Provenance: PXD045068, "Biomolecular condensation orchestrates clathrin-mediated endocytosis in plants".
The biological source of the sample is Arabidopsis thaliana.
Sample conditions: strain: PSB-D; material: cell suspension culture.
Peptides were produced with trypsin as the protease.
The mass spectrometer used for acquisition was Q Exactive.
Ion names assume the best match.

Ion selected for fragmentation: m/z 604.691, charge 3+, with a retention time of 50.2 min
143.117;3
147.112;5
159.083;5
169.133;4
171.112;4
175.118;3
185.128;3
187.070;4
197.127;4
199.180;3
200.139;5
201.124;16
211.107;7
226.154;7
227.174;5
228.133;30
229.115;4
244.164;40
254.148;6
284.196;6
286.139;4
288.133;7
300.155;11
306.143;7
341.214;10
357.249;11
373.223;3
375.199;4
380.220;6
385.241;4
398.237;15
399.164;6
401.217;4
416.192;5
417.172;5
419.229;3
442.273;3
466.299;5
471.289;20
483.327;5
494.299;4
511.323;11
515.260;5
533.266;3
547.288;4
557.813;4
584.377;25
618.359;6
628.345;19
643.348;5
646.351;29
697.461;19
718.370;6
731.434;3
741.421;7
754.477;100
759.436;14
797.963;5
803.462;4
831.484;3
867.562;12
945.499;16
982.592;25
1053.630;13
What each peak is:
m/z 143.12: internal-IG-28
m/z 147.11: y1
m/z 171.11: internal-IG
m/z 185.13: internal-LA
m/z 187.07: internal-AD
m/z 199.18: internal-LL-28
m/z 200.14: a2
m/z 201.12: internal-DI-28
m/z 211.11: b2-17
m/z 226.15: y2-18
m/z 227.17: internal-LL
m/z 228.13: b2
m/z 229.12: internal-DI
m/z 244.16: y2
m/z 284.20: internal-IGL
m/z 286.14: internal-DIG
m/z 288.13: internal-FGT-18
m/z 300.16: internal-LAD
m/z 306.14: internal-FGT
m/z 341.21: internal-LIN
m/z 357.25: y3
m/z 375.20: b3
m/z 385.24: internal-GTLL
m/z 398.24: internal-GLIN
m/z 419.23: internal-FGTL
m/z 471.29: y4
m/z 515.26: b5-18
m/z 533.27: b5
m/z 584.38: y5
m/z 618.36: a6
m/z 628.35: b6-18
m/z 646.35: b6
m/z 697.46: y6
m/z 741.42: b7-18
m/z 754.48: y7
m/z 759.44: b7
m/z 867.56: y8
m/z 945.50: b9
m/z 982.59: y9
m/z 1053.63: y10
Interpretation: VQFGTLLADIGLINLPK
Assignment confidence: very strong
PTMs: none; Elemental formula: C85H142N20O23; Calculated mass: 1811.0557 Da; Neutral mass: 1811.051 Da